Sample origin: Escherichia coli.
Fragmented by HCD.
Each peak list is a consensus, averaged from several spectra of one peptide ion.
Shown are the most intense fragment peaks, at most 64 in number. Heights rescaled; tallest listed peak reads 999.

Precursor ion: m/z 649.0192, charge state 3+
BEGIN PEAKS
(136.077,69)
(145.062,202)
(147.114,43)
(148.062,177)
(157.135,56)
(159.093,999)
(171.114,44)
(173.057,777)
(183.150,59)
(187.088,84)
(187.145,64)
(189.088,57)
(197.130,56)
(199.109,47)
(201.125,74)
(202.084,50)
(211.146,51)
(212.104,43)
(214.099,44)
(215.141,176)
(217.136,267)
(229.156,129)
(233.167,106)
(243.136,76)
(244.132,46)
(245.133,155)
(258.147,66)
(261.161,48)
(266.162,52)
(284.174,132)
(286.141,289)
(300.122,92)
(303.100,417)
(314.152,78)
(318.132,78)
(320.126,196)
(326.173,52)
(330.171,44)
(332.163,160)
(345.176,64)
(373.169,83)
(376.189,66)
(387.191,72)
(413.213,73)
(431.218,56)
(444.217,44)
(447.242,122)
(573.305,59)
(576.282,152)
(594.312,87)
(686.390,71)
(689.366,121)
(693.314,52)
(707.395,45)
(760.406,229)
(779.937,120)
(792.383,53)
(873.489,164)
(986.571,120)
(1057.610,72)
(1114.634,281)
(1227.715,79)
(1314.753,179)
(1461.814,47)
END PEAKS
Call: [Carbamyl]-EITPFSLGALIALYEHK, 0.99
Calculated mass: 1944.0357 Da
Cleavages seen: 16 of 16
Protein: Glucose-6-phosphate isomerase (pgi, P0A6T1)
Residues: 476-492
Protein's organism: Escherichia coli
Residues the ladder does not order: none
Interpreted peaks:
  147.11 y1
  284.17 y2
  413.21 y3
  576.28 y4
  689.37 y5
  760.41 y6
  873.49 y7
  986.57 y8
  1057.61 y9
  1114.63 y10
  1227.72 y11
  1314.75 y12
  1461.81 y13
  779.94 y14++
  173.06 b1
  286.14 b2
  387.19 b3
  266.16 y2-H2O
  145.06 a1
  258.15 a2
  171.11 LG internal
  187.15 IT-CO internal
  197.13 IT-H2O internal
  199.11 TP internal
  201.13 SL internal
  215.14 IT internal
  217.14 PF-CO internal
  245.13 PF internal
  314.15 PFS-H2O internal
  332.16 PFS internal
  573.31 PFSLGA internal
  136.08 imm. Y